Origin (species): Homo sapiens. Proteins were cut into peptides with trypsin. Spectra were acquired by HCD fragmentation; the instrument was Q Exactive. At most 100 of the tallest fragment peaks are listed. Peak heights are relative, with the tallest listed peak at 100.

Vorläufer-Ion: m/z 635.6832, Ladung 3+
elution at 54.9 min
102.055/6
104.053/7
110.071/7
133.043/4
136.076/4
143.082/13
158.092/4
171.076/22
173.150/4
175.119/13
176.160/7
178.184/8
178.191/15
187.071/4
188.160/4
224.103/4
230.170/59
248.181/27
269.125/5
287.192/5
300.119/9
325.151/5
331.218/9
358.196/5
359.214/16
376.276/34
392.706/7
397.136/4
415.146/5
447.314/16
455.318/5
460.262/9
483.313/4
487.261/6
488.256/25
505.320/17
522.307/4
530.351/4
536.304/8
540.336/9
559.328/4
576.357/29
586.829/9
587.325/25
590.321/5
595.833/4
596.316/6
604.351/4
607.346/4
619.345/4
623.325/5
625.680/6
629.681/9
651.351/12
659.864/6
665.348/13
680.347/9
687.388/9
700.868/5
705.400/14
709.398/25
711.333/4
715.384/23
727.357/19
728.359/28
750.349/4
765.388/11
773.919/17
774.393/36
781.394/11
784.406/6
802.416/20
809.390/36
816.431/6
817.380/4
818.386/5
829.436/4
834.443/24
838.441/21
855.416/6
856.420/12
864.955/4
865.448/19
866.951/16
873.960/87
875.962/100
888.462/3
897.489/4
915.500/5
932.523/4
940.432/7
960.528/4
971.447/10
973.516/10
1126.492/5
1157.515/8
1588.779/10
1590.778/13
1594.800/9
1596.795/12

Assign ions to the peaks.
230.170: tag ion
376.276: y1
576.357: y3
488.256: b2
709.398: y10(2+)
587.325: b3
834.443: y5
715.384: b4
802.416: b5
773.919: y11(2+)
505.320: y2
359.214: b1
705.400: y4
665.348: b9(2+)
651.351: y9-17(2+)
765.388: b11(2+)
973.516: y6-17
331.218: a1
460.262: a2
629.681: precursor-18(3+)
687.388: y4-18
586.829: y8-18(2+)
536.304: b7(2+)
659.864: y9(2+)
784.406: b5-18
487.261: y6-17(2+)
102.055: E immonium
816.431: y5-18
700.868: b10(2+)
915.500: b6
897.489: b6-18
595.833: y8(2+)
559.328: a3

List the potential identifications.
[+229.1629]-EEVQSLREEAEK[+229.1629]
Posterior probability: 99%
Runners-up: none close

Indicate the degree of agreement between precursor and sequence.
Using the theoretical m/z of 635.6825, one obtains an error of +1.1 ppm.

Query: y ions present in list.
y1, y2, y3, y4, y5, y8, y9, y10 and y11.

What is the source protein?
Nuclear mitotic apparatus protein 1 (NUMA1, Q14980), residues 1292 to 1303.

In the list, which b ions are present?
b1, b2, b3, b4, b5, b6, b7, b9, b10 and b11.